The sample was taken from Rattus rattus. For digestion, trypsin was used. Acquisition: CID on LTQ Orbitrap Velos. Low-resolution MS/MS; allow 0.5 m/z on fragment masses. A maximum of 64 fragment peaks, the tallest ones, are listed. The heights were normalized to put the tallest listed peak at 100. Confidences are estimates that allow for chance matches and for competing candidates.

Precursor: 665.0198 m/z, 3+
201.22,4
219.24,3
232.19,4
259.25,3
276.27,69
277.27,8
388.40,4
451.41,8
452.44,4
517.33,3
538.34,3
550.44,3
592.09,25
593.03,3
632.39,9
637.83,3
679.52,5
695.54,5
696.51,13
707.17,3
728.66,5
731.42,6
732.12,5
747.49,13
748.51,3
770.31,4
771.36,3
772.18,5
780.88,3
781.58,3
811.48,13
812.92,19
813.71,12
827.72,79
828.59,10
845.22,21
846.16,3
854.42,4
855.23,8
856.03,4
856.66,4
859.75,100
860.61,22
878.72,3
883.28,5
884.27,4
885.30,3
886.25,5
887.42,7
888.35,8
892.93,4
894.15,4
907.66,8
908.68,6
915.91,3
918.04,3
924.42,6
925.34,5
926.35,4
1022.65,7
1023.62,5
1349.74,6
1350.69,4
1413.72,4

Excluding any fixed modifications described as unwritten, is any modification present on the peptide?
Yes, this peptide carries an iTRAQ 8-plex tag on the N-terminus, oxidation on M1 and an iTRAQ 8-plex tag on K7.

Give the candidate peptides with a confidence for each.
[iTRAQ8plex]-M[Oxidation]EDDLVK[iTRAQ8plex]FDTR (high)

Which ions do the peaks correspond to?
276.27 = y2 | 538.34 = y4 | 592.09 = y7^2 | 707.17 = y9^2 | 696.51 = b3 | 811.48 = b4 | 924.42 = b5 | 728.66 = b7^2 | 859.75 = b9^2 | 259.25 = y2-17

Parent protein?
Ribosomal RNA processing 1B (Rrp1b, A0ABK0LB97, Rattus norvegicus), residues 666 to 676.

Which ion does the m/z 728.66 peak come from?
The identity of the m/z 728.66 peak is b7^2: the first 7 residues (MEDDLVK), charge 2+.

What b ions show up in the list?
b3, b4, b5, b7 and b9.